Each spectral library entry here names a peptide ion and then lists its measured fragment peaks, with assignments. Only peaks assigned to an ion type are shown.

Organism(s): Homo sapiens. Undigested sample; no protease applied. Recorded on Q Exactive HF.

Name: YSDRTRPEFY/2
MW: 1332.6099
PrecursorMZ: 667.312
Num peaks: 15
120.081 5 immonium F
136.076 9 immonium Y
182.081 2 y1
329.149 2 y2
658.309 1 parent-H2O^2
762.352 3 b6-NH3
779.377 1 b6
812.397 1 y6
968.492 7 y7
988.446 4 b8-NH3
1005.474 6 b8
1066.491 1 y8-NH3
1153.526 3 y9-NH3
1170.552 20 y9
1333.616 100 parent
Confidence: firm, 99%

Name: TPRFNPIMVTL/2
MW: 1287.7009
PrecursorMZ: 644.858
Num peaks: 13
104.054 9 immonium M
120.081 20 immonium F
132.102 20 y1
201.124 33 int VT
215.140 8 y2-H2O
233.150 58 y2
616.323 59 b5
713.375 66 b6
798.464 78 a7
826.458 99 b7
957.499 100 b8
1028.570 54 a9
1056.562 49 b9
Confidence: firm, 99%

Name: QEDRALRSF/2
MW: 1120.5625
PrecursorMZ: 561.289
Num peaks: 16
84.045 3 immonium E-H2O
86.097 5 immonium L/I
101.071 2 a1
120.081 6 immonium F
166.086 2 y1
241.082 1 b2-NH3
253.118 2 y2
409.219 2 y3
522.304 1 y4
593.341 3 y5
749.440 10 y6
847.441 4 y7-NH3
864.469 8 y7
869.456 6 b7
956.483 6 b8
1121.570 100 parent
Confidence: firm, 99%